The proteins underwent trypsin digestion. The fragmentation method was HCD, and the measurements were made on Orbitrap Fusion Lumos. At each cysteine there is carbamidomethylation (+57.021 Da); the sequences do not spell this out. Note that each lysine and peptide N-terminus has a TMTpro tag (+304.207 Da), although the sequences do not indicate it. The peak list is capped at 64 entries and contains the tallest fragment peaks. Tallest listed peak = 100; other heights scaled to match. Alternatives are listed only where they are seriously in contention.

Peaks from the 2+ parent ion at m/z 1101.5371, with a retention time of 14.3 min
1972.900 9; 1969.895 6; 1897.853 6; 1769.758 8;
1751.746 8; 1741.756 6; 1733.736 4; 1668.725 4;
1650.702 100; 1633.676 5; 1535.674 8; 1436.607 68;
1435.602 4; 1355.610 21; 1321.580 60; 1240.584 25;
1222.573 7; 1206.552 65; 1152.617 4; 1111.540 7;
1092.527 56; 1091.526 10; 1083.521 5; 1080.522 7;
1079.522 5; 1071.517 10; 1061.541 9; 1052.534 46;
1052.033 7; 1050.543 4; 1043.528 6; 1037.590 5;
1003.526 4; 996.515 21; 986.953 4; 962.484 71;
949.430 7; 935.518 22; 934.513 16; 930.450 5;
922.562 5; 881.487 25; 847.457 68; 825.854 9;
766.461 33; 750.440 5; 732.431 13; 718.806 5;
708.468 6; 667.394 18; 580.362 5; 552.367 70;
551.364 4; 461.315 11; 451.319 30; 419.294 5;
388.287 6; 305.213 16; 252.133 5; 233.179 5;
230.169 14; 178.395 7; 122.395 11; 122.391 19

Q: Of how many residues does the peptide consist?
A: Its length is 14 residues.

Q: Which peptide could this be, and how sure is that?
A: RAAEDDEDDDVDTK [0.99]

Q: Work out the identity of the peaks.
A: y(1) (451.319), y(2) (552.367), y(3) (667.394), y(4) (766.461), y(5) (881.487), y(6) (996.515), y(7) (1111.540), y(8) (1240.584), y(9) (1355.610), y(13) (1741.756), b(1) (461.315), b(4) (732.431), b(5) (847.457), b(6) (962.484), b(7) (1091.526), b(8) (1206.552), b(9) (1321.580), b(10) (1436.607), b(10)^2+ (718.806), b(11) (1535.674), b(12) (1650.702), b(12)^2+ (825.854), b(13) (1751.746), y(8)-H2O (1222.573), b(12)-NH3 (1633.676), b(13)-H2O (1733.736), parent-H2O^2+ (1092.527), whole tag (305.213)

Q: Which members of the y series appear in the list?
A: y1, y2, y3, y4, y5, y6, y7, y8, y9 and y13.

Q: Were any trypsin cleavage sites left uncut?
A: The peptide has 1, after R1.

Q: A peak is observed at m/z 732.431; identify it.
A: The ion observed at m/z 732.431 is b(4). It represents the first 4 residues (RAAE), charge 1+.

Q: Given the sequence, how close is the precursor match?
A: theoretical_mz=1101.5363; error=+0.7 ppm.